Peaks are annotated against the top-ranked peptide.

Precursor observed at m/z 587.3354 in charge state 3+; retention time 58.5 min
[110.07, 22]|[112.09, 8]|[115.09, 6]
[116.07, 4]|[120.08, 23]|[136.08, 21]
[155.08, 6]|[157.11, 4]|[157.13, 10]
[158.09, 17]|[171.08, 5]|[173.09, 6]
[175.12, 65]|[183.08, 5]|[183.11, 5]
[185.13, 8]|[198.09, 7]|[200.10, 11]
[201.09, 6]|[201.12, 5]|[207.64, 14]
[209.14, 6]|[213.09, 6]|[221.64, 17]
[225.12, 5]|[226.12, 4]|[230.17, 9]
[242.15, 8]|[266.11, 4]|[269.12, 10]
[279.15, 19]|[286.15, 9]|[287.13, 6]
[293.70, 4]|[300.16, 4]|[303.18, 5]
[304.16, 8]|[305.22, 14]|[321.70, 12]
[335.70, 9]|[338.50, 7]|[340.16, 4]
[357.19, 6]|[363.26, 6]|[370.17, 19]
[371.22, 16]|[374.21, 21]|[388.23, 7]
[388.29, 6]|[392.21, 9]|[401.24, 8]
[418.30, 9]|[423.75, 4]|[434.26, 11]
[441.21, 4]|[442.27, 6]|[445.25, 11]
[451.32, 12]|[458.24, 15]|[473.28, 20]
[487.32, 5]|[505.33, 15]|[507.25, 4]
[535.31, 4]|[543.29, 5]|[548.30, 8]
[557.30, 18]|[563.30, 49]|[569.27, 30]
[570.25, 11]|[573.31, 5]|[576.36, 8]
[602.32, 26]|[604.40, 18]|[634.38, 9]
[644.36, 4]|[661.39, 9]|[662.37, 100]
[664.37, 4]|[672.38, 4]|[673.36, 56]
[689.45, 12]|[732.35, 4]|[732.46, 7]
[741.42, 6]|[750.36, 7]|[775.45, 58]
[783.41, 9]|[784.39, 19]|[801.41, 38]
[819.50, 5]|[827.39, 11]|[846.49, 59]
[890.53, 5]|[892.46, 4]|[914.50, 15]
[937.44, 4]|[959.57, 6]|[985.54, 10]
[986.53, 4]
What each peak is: 175.12 = y1 +R, 303.18 = y2 +Q, 374.21 = y3 +A, 473.28 = y4 +V, 602.32 = y5 +E, 673.36 = y6 +A, 801.41 = y7 +Q, 914.50 = y8 +L, 985.54 = y9 +A, 434.26 = b1 +[TMTpro]-E, 563.30 = b2 +E, 662.37 = b3 +V, 775.45 = b4 +L, 846.49 = b5 +A, 959.57 = b6 +L, 157.11 = y1-H2O, 158.09 = y1-NH3, 286.15 = y2-NH3, 357.19 = y3-NH3, 783.41 = y7-H2O, 784.39 = y7-NH3, 392.21 = y7-H2O(2+), 644.36 = b3-H2O, 535.31 = a2, 634.38 = a3, 157.13 = int LA-CO, 173.09 = int AE-CO, 183.08 = int AE-H2O, 185.13 = int LA, 200.10 = int QA, 201.09 = int AE, 242.15 = int LQ, 300.16 = int AEV, 112.09 = immonium R-NH3, 305.22 = tag ion
Ranked matches:
  [TMTpro]-EEVLALQAEVAQR, probability 0.99
Mods: a TMTpro tag on the N-terminus
Precursor mass error: +2.5 ppm
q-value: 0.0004
From protein: Adenylyltransferase and sulfurtransferase MOCS3 (MOCS3, O95396)
Location: 5-17
Protein's organism: Homo sapiens
Neutral mass: 1758.984 Da
Residues whose order the peaks leave open: none

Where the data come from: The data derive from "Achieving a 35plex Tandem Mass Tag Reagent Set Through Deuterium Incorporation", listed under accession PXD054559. The sample comes from Homo sapiens. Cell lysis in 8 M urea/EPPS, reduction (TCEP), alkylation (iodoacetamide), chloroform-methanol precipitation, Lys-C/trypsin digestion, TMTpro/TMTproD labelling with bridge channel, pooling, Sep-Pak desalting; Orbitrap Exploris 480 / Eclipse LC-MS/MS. Peptides were produced with trypsin as the protease. The peptide ions were fragmented by HCD.